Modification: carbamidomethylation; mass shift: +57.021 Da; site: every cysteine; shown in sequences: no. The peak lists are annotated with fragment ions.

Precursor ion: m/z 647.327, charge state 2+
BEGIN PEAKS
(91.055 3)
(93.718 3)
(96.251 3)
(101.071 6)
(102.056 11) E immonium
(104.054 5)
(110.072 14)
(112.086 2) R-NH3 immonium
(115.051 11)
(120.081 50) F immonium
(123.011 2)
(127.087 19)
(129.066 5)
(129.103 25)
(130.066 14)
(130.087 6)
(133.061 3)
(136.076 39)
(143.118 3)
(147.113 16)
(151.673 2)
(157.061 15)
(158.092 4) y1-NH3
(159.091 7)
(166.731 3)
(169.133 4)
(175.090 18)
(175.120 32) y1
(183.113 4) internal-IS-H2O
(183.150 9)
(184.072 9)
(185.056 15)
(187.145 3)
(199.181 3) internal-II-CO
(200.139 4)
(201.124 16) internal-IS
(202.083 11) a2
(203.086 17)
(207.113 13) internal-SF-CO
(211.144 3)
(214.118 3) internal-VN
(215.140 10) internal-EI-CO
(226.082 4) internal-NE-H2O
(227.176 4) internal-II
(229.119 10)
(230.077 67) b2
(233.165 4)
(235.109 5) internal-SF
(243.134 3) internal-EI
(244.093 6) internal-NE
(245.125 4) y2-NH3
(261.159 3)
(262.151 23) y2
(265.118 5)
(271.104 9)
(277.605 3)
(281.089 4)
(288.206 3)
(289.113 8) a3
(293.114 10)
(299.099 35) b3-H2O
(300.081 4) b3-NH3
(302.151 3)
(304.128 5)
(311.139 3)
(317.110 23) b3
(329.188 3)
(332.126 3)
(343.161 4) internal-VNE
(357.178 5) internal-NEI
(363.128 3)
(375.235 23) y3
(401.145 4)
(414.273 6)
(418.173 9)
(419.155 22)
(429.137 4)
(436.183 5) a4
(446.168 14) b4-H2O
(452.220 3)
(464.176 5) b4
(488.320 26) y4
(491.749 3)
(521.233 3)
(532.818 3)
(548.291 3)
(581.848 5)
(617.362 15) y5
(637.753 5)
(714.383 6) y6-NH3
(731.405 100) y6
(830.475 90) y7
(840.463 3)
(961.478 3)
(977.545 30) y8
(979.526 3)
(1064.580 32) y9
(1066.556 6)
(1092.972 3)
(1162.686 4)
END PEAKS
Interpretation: N[+0.9840]NSFVNEIISR
Probability: 50%
Other possibilities: NN[+0.9840]SFVNEIISR [45%]
The site of the modification is ambiguous.
Protein: DNA mismatch repair protein Msh2 (MSH2, P43246) | Taxon: Homo sapiens | Observed mass: 1292.639 Da

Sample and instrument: The origin of the sample is Homo sapiens. Recorded for this sample: method: label-free. The enzyme used for digestion was trypsin. Fragmented using HCD.